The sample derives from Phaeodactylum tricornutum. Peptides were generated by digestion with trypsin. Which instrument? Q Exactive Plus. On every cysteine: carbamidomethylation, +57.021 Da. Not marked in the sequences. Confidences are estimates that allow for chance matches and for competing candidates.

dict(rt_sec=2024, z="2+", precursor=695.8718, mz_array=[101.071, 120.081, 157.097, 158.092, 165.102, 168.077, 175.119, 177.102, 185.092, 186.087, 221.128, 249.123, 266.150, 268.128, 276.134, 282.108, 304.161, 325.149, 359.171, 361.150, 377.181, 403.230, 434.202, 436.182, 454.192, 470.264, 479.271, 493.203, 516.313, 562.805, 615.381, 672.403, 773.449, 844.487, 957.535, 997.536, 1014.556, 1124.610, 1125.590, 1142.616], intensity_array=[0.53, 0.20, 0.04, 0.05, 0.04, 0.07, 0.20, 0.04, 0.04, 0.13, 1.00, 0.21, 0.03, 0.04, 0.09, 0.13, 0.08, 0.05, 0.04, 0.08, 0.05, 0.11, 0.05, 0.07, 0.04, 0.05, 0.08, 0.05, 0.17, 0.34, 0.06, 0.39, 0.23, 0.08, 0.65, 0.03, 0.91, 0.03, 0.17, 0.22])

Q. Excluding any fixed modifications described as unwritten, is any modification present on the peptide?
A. Yes. Modification entry: oxidation on P5.

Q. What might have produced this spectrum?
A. TFQGP(ox)ATGVIVER
How sure: high

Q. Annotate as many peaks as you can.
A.
101.071	imm(Q)
120.081	imm(F)
157.097	GV internal
158.092	y1-17
175.119	y1
185.092	P(ox)A internal
186.087	QG internal
221.128	a2
249.123	b2
276.134	FQ internal
304.161	y2
359.171	b3-18
377.181	b3
403.230	y3
434.202	b4
470.264	y9-18^2
479.271	y9^2
516.313	y4
562.805	y11-18^2
615.381	y5
672.403	y6
773.449	y7
844.487	y8
957.535	y9
997.536	y10-17
1014.556	y10
1124.610	y11-18
1125.590	y11-17
1142.616	y11

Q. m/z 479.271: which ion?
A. The peak at m/z 479.271 is the ion y9^2, which here means the last 9 residues (PATGVIVER), charge 2+.